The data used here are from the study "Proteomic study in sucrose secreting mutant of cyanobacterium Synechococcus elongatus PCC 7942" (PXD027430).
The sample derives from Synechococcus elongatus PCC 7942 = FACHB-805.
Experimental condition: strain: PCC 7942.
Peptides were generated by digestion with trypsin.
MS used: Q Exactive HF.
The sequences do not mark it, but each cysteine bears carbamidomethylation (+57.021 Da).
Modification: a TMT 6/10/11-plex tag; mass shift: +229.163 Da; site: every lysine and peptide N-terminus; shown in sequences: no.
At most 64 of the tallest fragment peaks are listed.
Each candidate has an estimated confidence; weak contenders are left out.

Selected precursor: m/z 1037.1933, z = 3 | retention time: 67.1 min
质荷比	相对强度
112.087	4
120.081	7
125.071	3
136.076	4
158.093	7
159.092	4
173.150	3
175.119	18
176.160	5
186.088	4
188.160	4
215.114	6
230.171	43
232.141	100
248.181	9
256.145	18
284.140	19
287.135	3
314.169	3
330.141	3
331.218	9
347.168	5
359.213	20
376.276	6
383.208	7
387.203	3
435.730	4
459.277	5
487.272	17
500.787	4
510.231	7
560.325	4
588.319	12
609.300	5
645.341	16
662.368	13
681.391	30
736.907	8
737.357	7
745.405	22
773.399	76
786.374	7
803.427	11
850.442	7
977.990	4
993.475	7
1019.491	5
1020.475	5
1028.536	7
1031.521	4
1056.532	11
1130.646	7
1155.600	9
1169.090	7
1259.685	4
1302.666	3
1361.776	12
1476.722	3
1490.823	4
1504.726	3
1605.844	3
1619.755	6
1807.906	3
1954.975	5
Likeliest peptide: EQTGQPWVFSDDEPGKIQVYDGR 99%
Molecular formula: C133[13C]8H211N33[15N]2O44
Monoisotopic mass: 3108.5558 Da
Backbone bonds with an ion: 18 of 22
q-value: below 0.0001
Marked peaks: 175.119 is y1 | 232.141 is y2 | 347.168 is y3 | 510.231 is y4 | 609.300 is y5 | 737.357 is y6 | 850.442 is y7 | 1361.776 is y10 | 681.391 is y10²⁺ | 1490.823 is y11 | 1605.844 is y12 | 803.427 is y12²⁺ | 1807.906 is y14 | 1954.975 is y15 | 977.990 is y15²⁺ | 1169.090 is y18²⁺ | 359.213 is b1 | 487.272 is b2 | 588.319 is b3 | 645.341 is b4 | 773.399 is b5 | 1056.532 is b7 | 1155.600 is b8 | 1302.666 is b9 | 1504.726 is b11 | 1619.755 is b12 | 158.093 is y1-NH3 | 215.114 is y2-NH3 | 330.141 is y3-NH3 | 736.907 is y11-H2O²⁺ | 331.218 is a1 | 459.277 is a2 | 560.325 is a3 | 745.405 is a5 | 1028.536 is a7 | 1031.521 is parent-NH3³⁺ | 186.088 is GQ internal | 256.145 is PW-CO internal | 284.140 is PW internal | 287.135 is QTG internal | 383.208 is PWV internal | 112.087 is imm(R-NH3) | 120.081 is imm(F) | 136.076 is imm(Y) | 159.092 is imm(W) | 230.171 is cleaved tag